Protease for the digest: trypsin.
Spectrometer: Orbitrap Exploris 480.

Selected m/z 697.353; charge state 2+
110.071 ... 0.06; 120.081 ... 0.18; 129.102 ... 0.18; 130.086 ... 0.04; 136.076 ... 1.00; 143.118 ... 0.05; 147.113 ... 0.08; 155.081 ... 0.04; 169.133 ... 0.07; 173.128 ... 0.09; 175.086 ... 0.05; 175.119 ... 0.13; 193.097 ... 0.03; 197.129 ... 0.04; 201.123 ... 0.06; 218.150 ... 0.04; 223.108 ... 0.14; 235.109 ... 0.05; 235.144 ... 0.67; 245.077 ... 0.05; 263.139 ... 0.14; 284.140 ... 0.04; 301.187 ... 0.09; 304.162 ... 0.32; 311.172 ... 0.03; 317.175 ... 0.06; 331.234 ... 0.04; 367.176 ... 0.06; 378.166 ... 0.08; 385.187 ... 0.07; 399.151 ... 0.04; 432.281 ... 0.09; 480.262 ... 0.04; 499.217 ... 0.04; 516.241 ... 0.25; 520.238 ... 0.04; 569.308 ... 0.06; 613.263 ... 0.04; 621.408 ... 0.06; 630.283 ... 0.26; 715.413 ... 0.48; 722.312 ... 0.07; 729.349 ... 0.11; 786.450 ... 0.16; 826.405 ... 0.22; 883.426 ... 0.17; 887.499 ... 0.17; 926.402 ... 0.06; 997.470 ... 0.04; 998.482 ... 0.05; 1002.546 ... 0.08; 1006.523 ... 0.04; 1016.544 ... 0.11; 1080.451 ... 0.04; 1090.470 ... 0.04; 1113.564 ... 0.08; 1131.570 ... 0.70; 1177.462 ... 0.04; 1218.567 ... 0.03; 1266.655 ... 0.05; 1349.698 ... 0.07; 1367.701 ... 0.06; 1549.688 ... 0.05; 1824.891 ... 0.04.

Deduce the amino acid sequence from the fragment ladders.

The precursor ion (m/z 697.353, charge 2+) has a neutral mass of 1392.691 Da.

Reading from the C-terminal end, the y series starts at water plus a proton (19.018):
y1 147.113: +128.095 = K
y2 218.150: +71.037 = A
y3 331.234: +113.084 = L/I
y4 432.281: +101.047 = T
y6 715.413: +283.132 = perhaps P + W (order unknown)
y7 786.450: +71.037 = A
y8 887.499: +101.049 = T
y9 1016.544: +129.045 = E
y10 1131.570: +115.026 = D
Final y -> MH+: 262.13 = perhaps V + Y (order unknown)

We read the b series from the N-terminus, starting from a proton (1.007):
b2 263.139: +262.132 = perhaps V + Y (order unknown)
b3 378.166: +115.027 = D

Combined: (262.132 Da)DETA(283.132 Da)TLAK. These steps give only the mass of each gap. L = Leu or Ile.

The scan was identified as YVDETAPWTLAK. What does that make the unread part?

- YV: calculated 262.132, observed 262.132
- PW: calculated 283.132, observed 283.132
Total: 1392.693 Da calculated, 1392.691 Da from the precursor.

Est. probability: 0.99
Matched peaks: 129.102 y1-H2O+, 130.086 y1-NH3+, 136.076 Imm-Y, 147.113 y1+, 201.123 y2-NH3+, 218.150 y2+, 235.144 a2+, 245.077 internal DE, 263.139 b2+, 284.140 internal PW, 331.234 y3+, 367.176 internal PWT-H2O, 378.166 b3+, 385.187 internal PWT, 432.281 y4+, 569.308 internal PWTLA, 715.413 y6+, 786.450 y7+, 887.499 y8+, 1016.544 y9+, 1113.564 y10-H2O+, 1131.570 y10+